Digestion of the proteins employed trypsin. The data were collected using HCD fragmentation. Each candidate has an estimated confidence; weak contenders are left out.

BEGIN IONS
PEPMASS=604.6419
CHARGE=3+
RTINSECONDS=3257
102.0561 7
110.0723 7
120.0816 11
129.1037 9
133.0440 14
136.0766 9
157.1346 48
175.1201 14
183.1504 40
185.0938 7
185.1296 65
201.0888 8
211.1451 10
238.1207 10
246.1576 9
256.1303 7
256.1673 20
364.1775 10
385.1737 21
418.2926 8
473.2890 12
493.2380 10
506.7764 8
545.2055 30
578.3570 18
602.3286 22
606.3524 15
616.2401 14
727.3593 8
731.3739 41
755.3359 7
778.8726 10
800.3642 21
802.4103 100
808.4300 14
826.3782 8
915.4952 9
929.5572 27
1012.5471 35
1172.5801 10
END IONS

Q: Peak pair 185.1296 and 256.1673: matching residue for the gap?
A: The spacing comes out at 71.0377. That corresponds to alanine (A), residue mass 71.0371.

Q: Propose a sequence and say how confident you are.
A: ALAPSAEC(cam)PIAEENLAR (secure)

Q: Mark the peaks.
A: y1 (175.1201), y2 (246.1576), y4 (473.2890), y5 (602.3286), y6 (731.3739), y7 (802.4103), y8 (915.4952), y9 (1012.5471), y9++ (506.7764), y10 (1172.5801), y14++ (778.8726), b2 (185.1296), b3 (256.1673), b8 (800.3642), a2 (157.1346), internal PI-CO (183.1504), internal PS (185.0938), internal AE (201.0888), internal PI (211.1451), internal APS-H2O (238.1207), internal APS (256.1303), internal PSAE (385.1737), internal PSAEC(cam) (545.2055), immonium E (102.0561), immonium C(cam) (133.0440)

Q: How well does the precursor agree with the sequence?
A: By calculation the m/z is 604.6367, which means an error of +8.6 ppm.

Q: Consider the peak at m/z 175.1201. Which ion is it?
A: The peak at m/z 175.1201 comes from y1, that is, the last residue (R), charge 1+.

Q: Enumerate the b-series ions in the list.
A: b2, b3 and b8.